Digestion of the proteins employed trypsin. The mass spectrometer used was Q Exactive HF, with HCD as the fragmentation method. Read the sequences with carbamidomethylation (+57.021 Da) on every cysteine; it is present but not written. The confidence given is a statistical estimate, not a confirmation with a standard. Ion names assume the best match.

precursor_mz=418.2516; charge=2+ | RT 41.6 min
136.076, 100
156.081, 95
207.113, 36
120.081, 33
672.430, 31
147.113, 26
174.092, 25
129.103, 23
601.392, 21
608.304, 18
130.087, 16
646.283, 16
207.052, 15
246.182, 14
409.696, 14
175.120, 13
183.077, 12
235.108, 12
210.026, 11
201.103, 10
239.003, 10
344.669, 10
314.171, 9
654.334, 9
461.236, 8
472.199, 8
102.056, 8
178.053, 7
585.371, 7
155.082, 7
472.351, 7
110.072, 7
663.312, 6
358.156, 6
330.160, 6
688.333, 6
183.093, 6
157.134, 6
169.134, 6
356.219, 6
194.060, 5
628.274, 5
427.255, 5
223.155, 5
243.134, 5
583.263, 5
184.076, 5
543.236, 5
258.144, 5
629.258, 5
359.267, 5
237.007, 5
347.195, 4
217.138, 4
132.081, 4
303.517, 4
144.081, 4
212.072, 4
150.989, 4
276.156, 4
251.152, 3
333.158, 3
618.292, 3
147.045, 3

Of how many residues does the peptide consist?
A total of 7 residues.

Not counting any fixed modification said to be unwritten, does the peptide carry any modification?
No.

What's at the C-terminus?
K (lysine).

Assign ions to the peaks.
136.076 (immonium Y), 207.113 (a2), 672.430 (y6), 147.113 (y1), 129.103 (y1-H2O), 601.392 (y5), 130.087 (y1-NH3), 246.182 (y2), 235.108 (b2), 314.171 (internal-AEL), 102.056 (immonium E), 472.351 (y4), 356.219 (internal-ELI), 427.255 (internal-AELI), 359.267 (y3)

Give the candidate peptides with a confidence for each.
1. YAELIVK (prob. 0.99)

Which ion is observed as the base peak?
Assignment for m/z 136.076: immonium Y, i.e. the immonium ion of tyrosine.

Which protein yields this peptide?
Aminopeptidase (KB449_06415, A0ABT6TE27, Cohnella hashimotonis), residues 11 to 17 (shared; other genes: 2).